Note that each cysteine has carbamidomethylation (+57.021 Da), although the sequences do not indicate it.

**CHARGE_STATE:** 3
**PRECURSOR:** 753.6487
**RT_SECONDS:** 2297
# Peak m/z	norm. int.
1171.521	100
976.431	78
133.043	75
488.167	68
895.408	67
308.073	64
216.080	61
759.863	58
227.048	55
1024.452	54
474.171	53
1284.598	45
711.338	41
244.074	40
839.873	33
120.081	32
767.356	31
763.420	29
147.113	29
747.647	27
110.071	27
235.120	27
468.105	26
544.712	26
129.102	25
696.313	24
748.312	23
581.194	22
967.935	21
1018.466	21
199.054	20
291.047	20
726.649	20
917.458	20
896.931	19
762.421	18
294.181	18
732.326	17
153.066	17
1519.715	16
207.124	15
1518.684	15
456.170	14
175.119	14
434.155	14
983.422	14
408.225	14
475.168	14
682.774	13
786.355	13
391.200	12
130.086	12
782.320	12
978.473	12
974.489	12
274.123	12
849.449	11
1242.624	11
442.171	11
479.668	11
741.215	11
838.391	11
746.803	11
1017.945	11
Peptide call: CM(ox)CLCPHLFEGAACQNFK 99%
Modified residues: oxidation on M2; Formula: C94H143N27O28S5; Calculated mass: 2257.9199 Da; Error: +1.9 ppm; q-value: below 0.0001
Matched peaks:
| m/z | ion |
|---|---|
| 110.07 | imm(H) |
| 120.08 | imm(F) |
| 129.10 | y1-H2O |
| 130.09 | y1-NH3 |
| 133.04 | a1 |
| 147.11 | y1 |
| 207.12 | int PH-CO |
| 235.12 | int PH |
| 244.07 | b2-CH4SO |
| 274.12 | int CL |
| 294.18 | y2 |
| 308.07 | b2 |
| 391.20 | y3-NH3 |
| 408.23 | y3 |
| 434.16 | int CLC |
| 468.11 | b3 |
| 488.17 | b7²⁺ |
| 544.71 | b8²⁺ |
| 581.19 | b4 |
| 682.77 | b10²⁺ |
| 696.31 | y5 |
| 711.34 | y12²⁺ |
| 741.22 | b5 |
| 746.80 | b12²⁺ |
| 747.65 | parent-H2O³⁺ |
| 759.86 | y13²⁺ |
| 767.36 | y6 |
| 782.32 | b13²⁺ |
| 838.39 | y7 |
| 839.87 | y14²⁺ |
| 895.41 | y8 |
| 967.94 | y16-NH3²⁺ |
| 976.43 | y16²⁺ |
| 1024.45 | y9 |
| 1171.52 | y10 |
| 1284.60 | y11 |

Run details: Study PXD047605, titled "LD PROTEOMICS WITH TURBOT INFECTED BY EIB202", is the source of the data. The sample is from Scophthalmus maximus. Sample details: material: liver lipid droplets; time: 48 hours post-injection; treatment: PBS injection (control). The proteins were cleaved with trypsin. The instrument was Q Exactive HF, and the fragmentation method was HCD.